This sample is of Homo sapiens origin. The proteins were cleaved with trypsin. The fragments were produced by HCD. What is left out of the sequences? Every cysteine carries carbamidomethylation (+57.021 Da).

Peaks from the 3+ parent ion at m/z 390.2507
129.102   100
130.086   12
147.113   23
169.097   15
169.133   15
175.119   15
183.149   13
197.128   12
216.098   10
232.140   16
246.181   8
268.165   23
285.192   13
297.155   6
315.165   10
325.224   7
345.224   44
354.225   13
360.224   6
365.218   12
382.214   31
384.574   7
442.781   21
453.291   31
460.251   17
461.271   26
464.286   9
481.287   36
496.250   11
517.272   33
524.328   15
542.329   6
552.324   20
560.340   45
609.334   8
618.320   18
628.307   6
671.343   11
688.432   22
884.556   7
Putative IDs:
  KGVPVKVTNVK, 0.99
Modifications: none | Molecular formula: C53H97N15O14 | Error: -3.1 ppm | Explained intensity: 50% | Backbone bonds with an ion: 7 of 10 | From protein: Argininosuccinate synthase (ASS1, P00966) | Protein positions: 229-239 | Species: Homo sapiens
Ion assignments:
129.102   100 y1-H2O
130.086   12 y1-NH3
147.113   23 y1
169.097   15 b2-NH3
169.133   15 unassigned
175.119   15 unassigned
183.149   13 unassigned
197.128   12 unassigned
216.098   10 unassigned
232.140   16 unassigned
246.181   8 y2
268.165   23 b3-NH3
285.192   13 b3
297.155   6 int VTN-H2O
315.165   10 int VTN
325.224   7 int PVK
345.224   44 unassigned
354.225   13 unassigned
360.224   6 y3
365.218   12 b4-NH3
382.214   31 unassigned
384.574   7 precursor-NH3³⁺
442.781   21 y8²⁺
453.291   31 unassigned
460.251   17 unassigned
461.271   26 y4
464.286   9 b5-NH3
481.287   36 unassigned
496.250   11 unassigned
517.272   33 unassigned
524.328   15 unassigned
542.329   6 y5-H2O
552.324   20 unassigned
560.340   45 y5
609.334   8 unassigned
618.320   18 unassigned
628.307   6 unassigned
671.343   11 unassigned
688.432   22 y6
884.556   7 y8